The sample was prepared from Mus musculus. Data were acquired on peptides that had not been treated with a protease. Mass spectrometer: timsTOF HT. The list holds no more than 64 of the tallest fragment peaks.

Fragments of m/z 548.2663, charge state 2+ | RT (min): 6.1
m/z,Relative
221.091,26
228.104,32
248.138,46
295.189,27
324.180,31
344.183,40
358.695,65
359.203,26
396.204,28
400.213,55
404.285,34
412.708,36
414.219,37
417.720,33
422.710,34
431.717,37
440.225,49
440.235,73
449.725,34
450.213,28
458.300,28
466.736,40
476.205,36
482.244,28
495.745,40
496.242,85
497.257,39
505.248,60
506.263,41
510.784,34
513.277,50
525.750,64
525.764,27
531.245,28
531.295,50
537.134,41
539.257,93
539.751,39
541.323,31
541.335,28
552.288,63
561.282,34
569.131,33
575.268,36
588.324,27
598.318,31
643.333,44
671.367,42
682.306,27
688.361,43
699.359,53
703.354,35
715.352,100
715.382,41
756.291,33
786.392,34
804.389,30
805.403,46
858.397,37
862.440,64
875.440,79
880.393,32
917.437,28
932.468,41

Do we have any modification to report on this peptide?
No, none to report.

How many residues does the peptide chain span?
A total of 10 residues.

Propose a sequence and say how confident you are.
1. YGATKGHFQS, almost certain

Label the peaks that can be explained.
b7 (715.352) | p-H2O++ (539.257) | y8 (875.440) | y9 (932.468) | y9++ (466.736) | b9++ (495.745) | p-NH3++ (539.751) | b8++ (431.717) | y8-NH3 (858.397) | y5 (575.268) | y6 (703.354) | b8-H2O++ (422.710) | y7-H2O (786.392) | y7 (804.389) | b2 (221.091)

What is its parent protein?
Svs2 protein (Semg1, Q3B802), residues 24 to 33 (not unique: other genes encoding it, 1).

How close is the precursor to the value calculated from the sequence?
With a calculated m/z of 548.2645, the error comes to +3.2 ppm.